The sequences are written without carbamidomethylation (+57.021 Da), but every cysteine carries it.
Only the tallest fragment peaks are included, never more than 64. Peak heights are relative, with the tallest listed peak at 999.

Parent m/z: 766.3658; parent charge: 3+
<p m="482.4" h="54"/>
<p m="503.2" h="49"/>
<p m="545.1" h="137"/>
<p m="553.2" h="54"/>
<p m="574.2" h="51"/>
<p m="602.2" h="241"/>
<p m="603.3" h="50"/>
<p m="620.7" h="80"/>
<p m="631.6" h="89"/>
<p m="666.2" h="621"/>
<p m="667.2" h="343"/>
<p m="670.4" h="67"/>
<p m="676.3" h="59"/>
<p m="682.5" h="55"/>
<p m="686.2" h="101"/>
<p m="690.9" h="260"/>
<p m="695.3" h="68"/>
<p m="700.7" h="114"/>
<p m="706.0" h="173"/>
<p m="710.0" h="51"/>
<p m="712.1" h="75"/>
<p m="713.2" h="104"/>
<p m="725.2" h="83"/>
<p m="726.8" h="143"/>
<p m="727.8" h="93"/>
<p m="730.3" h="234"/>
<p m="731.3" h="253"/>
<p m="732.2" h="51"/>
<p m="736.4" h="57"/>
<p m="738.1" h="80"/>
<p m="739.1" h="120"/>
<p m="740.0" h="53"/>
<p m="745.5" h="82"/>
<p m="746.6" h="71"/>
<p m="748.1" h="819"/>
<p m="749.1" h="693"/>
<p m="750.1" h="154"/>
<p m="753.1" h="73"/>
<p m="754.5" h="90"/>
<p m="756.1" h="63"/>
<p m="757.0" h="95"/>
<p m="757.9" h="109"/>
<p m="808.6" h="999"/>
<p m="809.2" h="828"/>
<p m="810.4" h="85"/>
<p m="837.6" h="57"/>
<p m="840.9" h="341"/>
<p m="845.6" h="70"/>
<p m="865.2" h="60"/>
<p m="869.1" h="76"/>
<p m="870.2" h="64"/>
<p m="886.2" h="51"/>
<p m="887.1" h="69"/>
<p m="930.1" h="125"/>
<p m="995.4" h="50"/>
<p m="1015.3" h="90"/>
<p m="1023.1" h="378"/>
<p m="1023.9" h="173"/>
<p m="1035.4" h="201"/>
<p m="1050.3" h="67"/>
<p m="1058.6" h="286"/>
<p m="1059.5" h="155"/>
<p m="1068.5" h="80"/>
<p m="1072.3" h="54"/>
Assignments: 1023.1 is b19^2, 1058.6 is b20^2 or b10-18, 731.3 is b14^2, 1035.4 is y9, 930.1 is b18^2, 738.1 is y6, 736.4 is y13^2
Sequence: GPIENLSDHLADPTVNNAWAY
Match probability: 98%
PTMs: none | Error: -0.2 ppm | Share of listed intensity explained: 13% | Observed mass: 2296.076 Da | Cleavage: one end was not made by the enzyme

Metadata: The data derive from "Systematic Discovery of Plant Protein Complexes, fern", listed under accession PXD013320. The sample originates from Ceratopteris richardii. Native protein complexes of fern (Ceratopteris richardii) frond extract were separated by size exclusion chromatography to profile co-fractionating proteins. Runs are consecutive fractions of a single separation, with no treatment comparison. Proteins were cut into peptides with trypsin. MS used: Orbitrap Fusion. Fragment masses are of low resolution, good to about 0.5 m/z.